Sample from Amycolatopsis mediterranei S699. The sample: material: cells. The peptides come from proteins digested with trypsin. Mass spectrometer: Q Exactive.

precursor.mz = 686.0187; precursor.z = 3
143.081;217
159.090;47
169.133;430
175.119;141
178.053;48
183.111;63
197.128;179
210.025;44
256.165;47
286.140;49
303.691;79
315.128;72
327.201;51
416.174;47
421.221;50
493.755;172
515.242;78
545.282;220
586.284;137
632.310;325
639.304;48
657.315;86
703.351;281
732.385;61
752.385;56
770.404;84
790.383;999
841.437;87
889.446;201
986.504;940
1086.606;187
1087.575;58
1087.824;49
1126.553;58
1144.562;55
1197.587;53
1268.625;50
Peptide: AAGDTVAALAAGTPVSASPWSR
Assignment confidence: 99%
Modified residues: none
Elemental formula: C89H142N26O30
Calculated mass: 2055.0385 Da
Precursor mass error: -2.1 ppm
Matched intensity: 88%
Backbone bonds with an ion: 16 of 21
Protein's organism: Amycolatopsis mediterranei
Precursor neutral mass: 2055.034 Da
Order taken from the database: G3-D4, G12-T13, P19-S21
Interpreted peaks: {"y1": 175.119, "y4": 545.282, "y5": 632.310, "y6": 703.351, "y7": 790.383, "y8": 889.446, "y9": 986.504, "y9++": 493.755, "y11": 1144.562, "b2": 143.081, "b4": 315.128, "b5": 416.174, "b6": 515.242, "b7": 586.284, "b8": 657.315, "b9": 770.404, "b10": 841.437, "y11-H2O": 1126.553, "y12-H2O": 1197.587, "y13-H2O": 1268.625, "b8-H2O": 639.304, "b9-H2O": 752.385, "internal PV-CO": 169.133, "internal PV": 197.128, "internal AAL": 256.165, "internal AALA": 327.201, "immonium W": 159.090}